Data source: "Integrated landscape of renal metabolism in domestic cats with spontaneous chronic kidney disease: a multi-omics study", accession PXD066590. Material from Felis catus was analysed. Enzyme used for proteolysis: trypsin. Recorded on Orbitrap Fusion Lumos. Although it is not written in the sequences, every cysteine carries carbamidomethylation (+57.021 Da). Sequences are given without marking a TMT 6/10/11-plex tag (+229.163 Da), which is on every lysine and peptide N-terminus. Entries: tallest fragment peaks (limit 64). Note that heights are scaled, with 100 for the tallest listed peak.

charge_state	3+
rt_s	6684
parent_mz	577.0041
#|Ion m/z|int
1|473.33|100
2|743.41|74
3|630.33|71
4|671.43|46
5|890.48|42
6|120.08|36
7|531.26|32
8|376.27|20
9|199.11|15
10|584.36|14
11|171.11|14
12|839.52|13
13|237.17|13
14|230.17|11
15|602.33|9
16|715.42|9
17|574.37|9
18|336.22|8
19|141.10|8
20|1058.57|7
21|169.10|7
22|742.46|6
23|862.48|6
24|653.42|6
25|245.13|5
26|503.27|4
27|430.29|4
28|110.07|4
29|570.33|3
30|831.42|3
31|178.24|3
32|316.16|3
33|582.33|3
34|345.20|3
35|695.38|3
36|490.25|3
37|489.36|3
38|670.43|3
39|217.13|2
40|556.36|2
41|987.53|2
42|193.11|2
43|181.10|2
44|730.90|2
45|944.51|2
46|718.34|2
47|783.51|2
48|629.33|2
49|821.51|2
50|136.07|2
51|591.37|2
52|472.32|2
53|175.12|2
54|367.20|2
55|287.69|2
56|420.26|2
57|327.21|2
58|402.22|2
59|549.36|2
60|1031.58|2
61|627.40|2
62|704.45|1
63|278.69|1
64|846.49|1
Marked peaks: y(1) = 376.27, y(2) = 473.33, y(2)++ = 237.17, y(3) = 574.37, y(3)++ = 287.69, y(4) = 671.43, y(4)++ = 336.22, y(5) = 742.46, y(6) = 839.52, y(6)++ = 420.26, b(1) = 345.20, b(2) = 402.22, b(3) = 531.26, b(4) = 630.33, b(5) = 743.41, b(6) = 890.48, b(7) = 987.53, b(8) = 1058.57, y(3)-H2O = 556.36, y(3)-H2O++ = 278.69, y(4)-H2O = 653.42, y(4)-H2O++ = 327.21, y(6)-H2O = 821.51, a(3) = 503.27, a(4) = 602.33, a(5) = 715.42, a(6) = 862.48, int(PA-CO) = 141.10, int(PA) = 169.10, int(PT-CO) = 171.11, int(PT-H2O) = 181.10, int(PT) = 199.11, int(FP-CO) = 217.13, int(FP) = 245.13, int(FPA) = 316.16, int(PAPT) = 367.20, imm. F = 120.08, tag ion = 230.17
Best match: DGEVIFPAPTPK - high
Modified residues: only the fixed ones | Formula: C75[13C]8H131N15[15N]2O22 | Monoisotopic mass: 1727.9864 Da | Bonds covered: 11 of 11 | Protein: proton-translocating NAD(P)(+) transhydrogenase (NNT, A0ABI7ZK95) | Location: 433-444 | Organism: Felis catus | Neutral mass: 1727.990 Da | Order taken from the database: none